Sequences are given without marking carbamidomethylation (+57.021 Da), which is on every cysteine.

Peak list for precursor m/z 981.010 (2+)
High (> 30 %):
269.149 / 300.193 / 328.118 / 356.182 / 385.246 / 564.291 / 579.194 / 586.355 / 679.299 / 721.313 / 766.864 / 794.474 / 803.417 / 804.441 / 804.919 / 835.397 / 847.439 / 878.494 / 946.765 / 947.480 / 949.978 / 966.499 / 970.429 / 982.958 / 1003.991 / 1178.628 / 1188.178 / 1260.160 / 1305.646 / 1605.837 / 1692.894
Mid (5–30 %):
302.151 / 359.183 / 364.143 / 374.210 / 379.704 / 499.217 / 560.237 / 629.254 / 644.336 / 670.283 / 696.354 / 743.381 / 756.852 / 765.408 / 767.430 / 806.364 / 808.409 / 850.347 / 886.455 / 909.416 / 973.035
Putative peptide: (+26.02)-ELSPSSDEVIIVTSSLMK (prob. 0.40)
Assigned peaks: y7 (765.41), y8 (878.49), y15 (1605.84), y15 2+ (803.42), y16 (1692.89), b2 (269.15), b3 (356.18), b9 (970.43), y3-NH3 (374.21)

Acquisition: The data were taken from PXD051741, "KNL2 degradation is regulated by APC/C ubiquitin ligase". organism=Arabidopsis thaliana. GS-tagged KNL2 was affinity-purified on IgG magnetic beads from PSB-D cell extracts, separated by SDS-PAGE, and the gel lanes were sliced and digested in-gel with trypsin. Peptides were run on a C18 nanoLC coupled to a maXis plus UHR-QTOF with DDA and CID. Sample details: extract: IgG bead affinity purification, in-gel tryptic digest. Digestion of the proteins employed trypsin. The instrument in this experiment was maXis.